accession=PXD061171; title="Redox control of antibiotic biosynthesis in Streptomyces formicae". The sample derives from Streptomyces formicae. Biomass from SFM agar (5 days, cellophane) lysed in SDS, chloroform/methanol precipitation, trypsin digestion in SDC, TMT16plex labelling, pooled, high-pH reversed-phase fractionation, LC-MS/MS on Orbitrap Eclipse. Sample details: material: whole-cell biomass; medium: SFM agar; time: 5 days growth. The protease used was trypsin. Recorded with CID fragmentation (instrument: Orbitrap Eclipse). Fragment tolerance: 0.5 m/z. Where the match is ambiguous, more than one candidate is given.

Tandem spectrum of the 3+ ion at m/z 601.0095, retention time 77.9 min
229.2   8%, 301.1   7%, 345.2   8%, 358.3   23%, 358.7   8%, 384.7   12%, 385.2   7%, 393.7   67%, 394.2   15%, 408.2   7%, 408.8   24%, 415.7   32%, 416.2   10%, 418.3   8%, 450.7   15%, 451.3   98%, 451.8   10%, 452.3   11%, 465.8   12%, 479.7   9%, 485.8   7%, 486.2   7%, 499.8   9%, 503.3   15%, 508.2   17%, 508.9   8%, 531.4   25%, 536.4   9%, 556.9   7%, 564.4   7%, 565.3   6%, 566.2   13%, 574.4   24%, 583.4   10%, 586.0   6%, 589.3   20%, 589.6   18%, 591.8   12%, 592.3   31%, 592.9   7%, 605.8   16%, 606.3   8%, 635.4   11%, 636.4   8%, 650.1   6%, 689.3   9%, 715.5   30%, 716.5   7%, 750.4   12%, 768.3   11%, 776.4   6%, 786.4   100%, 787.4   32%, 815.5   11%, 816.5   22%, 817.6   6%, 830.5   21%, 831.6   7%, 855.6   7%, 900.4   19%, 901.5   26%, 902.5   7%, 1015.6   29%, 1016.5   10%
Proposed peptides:
* [+304.2071]-ILAIDANPDAGTLGR (99%)
PTMs: a TMTpro tag on the N-terminus
Formula: C72[13C]7H134N20[15N]2O25
Matched intensity: 50%
Bond coverage: 8 of 14
Residues the ladder does not order: A3-I4, D9-A10, G11-R15
Identified fragments:
m/z 503.3: y5
m/z 689.3: y7
m/z 786.4: y8
m/z 393.7: y8++
m/z 900.4: y9
m/z 450.7: y9++
m/z 418.3: b1
m/z 531.4: b2
m/z 715.5: b4
m/z 830.5: b5
m/z 415.7: b5++
m/z 901.5: b6
m/z 1015.6: b7
m/z 508.2: b7++
m/z 556.9: b8++
m/z 650.1: b10++
m/z 384.7: y8-H2O++
m/z 776.4: b13-H2O++
m/z 574.4: y6 or a3
m/z 716.5: b4 13C
m/z 787.4: y8 13C
m/z 831.6: b5 13C
m/z 902.5: b6 13C
m/z 1016.5: b7 13C